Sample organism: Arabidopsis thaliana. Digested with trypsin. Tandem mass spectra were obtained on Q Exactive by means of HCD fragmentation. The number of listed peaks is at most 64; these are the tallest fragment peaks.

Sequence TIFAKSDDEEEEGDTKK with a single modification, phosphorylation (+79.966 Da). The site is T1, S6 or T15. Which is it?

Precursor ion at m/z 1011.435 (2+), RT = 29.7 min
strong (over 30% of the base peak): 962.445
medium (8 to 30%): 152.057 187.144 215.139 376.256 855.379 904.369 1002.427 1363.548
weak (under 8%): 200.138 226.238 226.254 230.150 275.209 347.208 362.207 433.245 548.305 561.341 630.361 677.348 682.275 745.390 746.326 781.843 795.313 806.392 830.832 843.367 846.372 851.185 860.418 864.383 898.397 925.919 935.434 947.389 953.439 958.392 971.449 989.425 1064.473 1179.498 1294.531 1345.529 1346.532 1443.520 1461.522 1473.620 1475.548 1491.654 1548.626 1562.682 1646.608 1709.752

The observation of b2 at 215.139, b3 at 362.207 and y15 2+ at 904.369 is consistent with S6 and inconsistent with T1. Looking at y3 at 376.256, y5 at 548.305 and y9 at 1064.473, the match is with S6, not with T15. The modified site is S6, giving TIFAKS(ph)DDEEEEGDTKK.

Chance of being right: 99%
Fragment annotation:
187.144	a2
200.138	int AK
215.139	b2
230.150	int TK
275.209	y2
347.208	int FAK
362.207	b3
376.256	y3
433.245	b4
548.305	y5
561.341	b5
630.361	b6-H3PO4
677.348	y6
682.275	y12-H3PO4 2+
745.390	b7-H3PO4
746.326	y13-H3PO4 2+
781.843	y14-H3PO4 2+
795.313	y13 2+
806.392	y7
830.832	y14 2+
843.367	b7
855.379	y15-H3PO4 2+
860.418	b8-H3PO4
904.369	y15 2+
935.434	y8
958.392	b8
962.445	prec-H3PO4 2+
1002.427	prec-H2O 2+
1064.473	y9
1179.498	y10
1294.531	y11
1345.529	b11
1346.532	b11 M+1
1363.548	y12-H3PO4
1443.520	y12-H2O
1461.522	y12
1491.654	y13-H3PO4
1548.626	b14-H3PO4
1562.682	y14-H3PO4
1646.608	b14
1709.752	y15-H3PO4